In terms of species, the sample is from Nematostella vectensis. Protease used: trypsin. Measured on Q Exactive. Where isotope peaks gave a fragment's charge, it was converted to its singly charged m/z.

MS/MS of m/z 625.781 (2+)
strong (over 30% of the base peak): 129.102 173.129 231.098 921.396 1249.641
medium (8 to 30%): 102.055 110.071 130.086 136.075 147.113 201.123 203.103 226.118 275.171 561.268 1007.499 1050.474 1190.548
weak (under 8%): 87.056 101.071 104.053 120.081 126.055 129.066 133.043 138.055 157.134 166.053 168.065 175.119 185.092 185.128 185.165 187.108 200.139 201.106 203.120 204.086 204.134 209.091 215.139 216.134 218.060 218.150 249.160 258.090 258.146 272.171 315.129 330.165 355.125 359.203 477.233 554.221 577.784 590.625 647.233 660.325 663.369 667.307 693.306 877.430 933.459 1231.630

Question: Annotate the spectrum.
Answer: 147.113 y1 +K, 275.171 y2 +Q, 477.233 y4 +SD, 693.306 y6 +SE, 921.396 y8 +PM, 231.098 b2 +TE, 330.165 b3 +V, 129.102 y1-H2O, 130.086 y1-NH3, 258.146 y2-NH3, 203.103 a2, 647.233 internal-PMSESD, 101.071 immonium Q, 102.055 immonium E, 104.053 immonium M

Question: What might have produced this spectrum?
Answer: TEVPMSESDQK
Reliability: 99%

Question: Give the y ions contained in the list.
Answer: y1, y2, y4, y6 and y8.

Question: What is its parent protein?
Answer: Uncharacterized protein (NEMVEDRAFT_v1g248223, A7SZJ7), residues 415 to 425.